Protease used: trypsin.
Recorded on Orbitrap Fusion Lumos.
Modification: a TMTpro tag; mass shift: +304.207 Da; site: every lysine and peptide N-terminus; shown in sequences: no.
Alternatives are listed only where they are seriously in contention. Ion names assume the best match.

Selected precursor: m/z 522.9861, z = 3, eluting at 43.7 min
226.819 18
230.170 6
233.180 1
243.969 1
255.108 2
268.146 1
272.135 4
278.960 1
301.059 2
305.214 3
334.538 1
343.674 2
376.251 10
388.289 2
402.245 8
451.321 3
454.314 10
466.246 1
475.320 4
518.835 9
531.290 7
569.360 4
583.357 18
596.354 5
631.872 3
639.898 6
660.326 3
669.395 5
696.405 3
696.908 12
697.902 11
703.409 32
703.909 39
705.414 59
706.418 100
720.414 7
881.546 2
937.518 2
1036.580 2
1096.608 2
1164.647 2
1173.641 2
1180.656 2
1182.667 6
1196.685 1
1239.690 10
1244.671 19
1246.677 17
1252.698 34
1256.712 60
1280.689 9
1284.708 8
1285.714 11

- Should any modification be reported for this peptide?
  Negative.

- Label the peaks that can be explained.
  272.14: y2-NH3
305.21: whole tag
376.25: b1
402.25: y3
454.31: b3(2+)
475.32: b2
518.84: b4(2+)
531.29: y4
583.36: b5(2+)
596.35: y7(2+)
639.90: b6(2+)
660.33: y5

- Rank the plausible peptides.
  AVKEELNR, probability 99%

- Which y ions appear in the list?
  y3, y4, y5 and y7.

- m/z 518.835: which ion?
  You are looking at b4(2+) at m/z 518.835, which corresponds to the first 4 residues (AVKE), charge 2+.